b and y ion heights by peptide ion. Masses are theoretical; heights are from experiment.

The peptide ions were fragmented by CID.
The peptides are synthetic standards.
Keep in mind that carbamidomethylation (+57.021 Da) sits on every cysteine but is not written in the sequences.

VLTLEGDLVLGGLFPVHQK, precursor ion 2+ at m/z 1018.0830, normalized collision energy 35
412.230 [0.14] [y3]
427.292 [0.01] [b4]
511.299 [0.03] [y4]
556.334 [0.03] [b5]
597.853 [0.03] [y11++]
608.352 [0.72] [y5]
654.395 [0.01] [y12++]
711.909 [0.06] [y13++]
728.383 [0.12] [b7]
740.420 [0.05] [y14++]
755.420 [0.39] [y6]
804.941 [0.03] [y15++]
841.467 [0.18] [b8]
861.483 [0.06] [y16++]
868.504 [0.09] [y7]
881.001 [0.02] [b17++]
912.007 [0.19] [y17++]
925.525 [0.31] [y8]
940.535 [0.27] [b9]
968.549 [0.05] [y18++]
982.547 [1.00] [y9]
1053.619 [0.09] [b10]
1095.631 [0.88] [y10]
1110.641 [0.05] [b11]
1167.662 [0.13] [b12]
1194.699 [0.34] [y11]
1280.746 [0.13] [b13]
1307.783 [0.23] [y12]
1422.810 [0.09] [y13]
1427.814 [0.17] [b14]
1479.832 [0.26] [y14]
1608.874 [0.10] [y15]
1623.936 [0.05] [b16]
1721.958 [0.02] [y16]
1760.995 [0.18] [b17]
1889.053 [0.02] [b18]

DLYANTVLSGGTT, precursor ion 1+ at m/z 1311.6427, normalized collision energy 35
422.188 [0.01] [y5]
535.272 [0.03] [y6]
634.341 [0.05] [y7]
678.309 [0.06] [b6]
735.388 [0.03] [y8]
777.378 [0.30] [b7]
849.431 [0.06] [y9]
890.462 [0.48] [b8]
920.468 [0.13] [y10]
977.494 [0.44] [b9]
1034.515 [0.18] [b10]
1083.532 [0.16] [y11]
1091.537 [0.38] [b11]
1192.584 [1.00] [b12]
1196.616 [0.02] [y12]

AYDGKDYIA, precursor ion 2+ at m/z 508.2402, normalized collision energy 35
203.139 [0.02] [y2]
235.108 [0.23] [b2]
350.135 [0.11] [b3]
407.156 [0.05] [b4]
463.716 [1.00] [b8++]
472.722 [0.06] [y8++]
481.229 [0.02] [y4]
535.251 [0.04] [b5]
650.278 [0.01] [b6]
666.346 [0.17] [y6]
781.373 [0.60] [y7]
813.341 [0.33] [b7]
926.425 [0.29] [b8]

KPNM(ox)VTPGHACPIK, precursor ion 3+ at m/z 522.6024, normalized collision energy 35
226.155 [0.05] [b2]
244.120 [0.02] [b4++]
260.197 [0.03] [y2]
293.655 [0.02] [b5++]
340.198 [0.02] [b3]
344.178 [0.20] [b6++]
357.250 [0.12] [y3]
363.192 [0.28] [y6++]
391.703 [0.05] [y7++]
392.705 [0.03] [b7++]
421.215 [0.02] [b8++]
440.229 [0.63] [y8++]
487.233 [0.13] [b4]
489.745 [0.37] [b9++]
490.753 [0.30] [y9++]
540.287 [0.07] [y10++]
586.302 [0.13] [b5]
588.317 [0.52] [y5]
605.279 [0.25] [b11++]
613.805 [0.05] [y11++]
653.805 [0.10] [b12++]
670.826 [0.18] [y12++]
687.349 [0.67] [b6]
710.347 [1.00] [b13++]
719.352 [0.55] [y13++]
725.376 [0.12] [y6]
782.398 [0.13] [y7]
784.402 [0.05] [b7]
841.424 [0.15] [b8]
879.451 [0.47] [y8]
980.498 [0.05] [y9]
1049.520 [0.02] [b10]
1079.567 [0.02] [y10]

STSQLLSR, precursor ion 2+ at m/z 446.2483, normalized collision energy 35
175.119 [0.09] [y1]
189.087 [0.28] [b2]
244.663 [0.07] [y4++]
262.151 [0.51] [y2]
276.119 [0.07] [b3]
352.208 [0.37] [y6++]
375.235 [0.53] [y3]
402.732 [0.16] [y7++]
404.178 [0.14] [b4]
488.319 [0.37] [y4]
517.262 [0.26] [b5]
616.378 [0.21] [y5]
630.346 [0.30] [b6]
703.410 [1.00] [y6]
717.378 [0.09] [b7]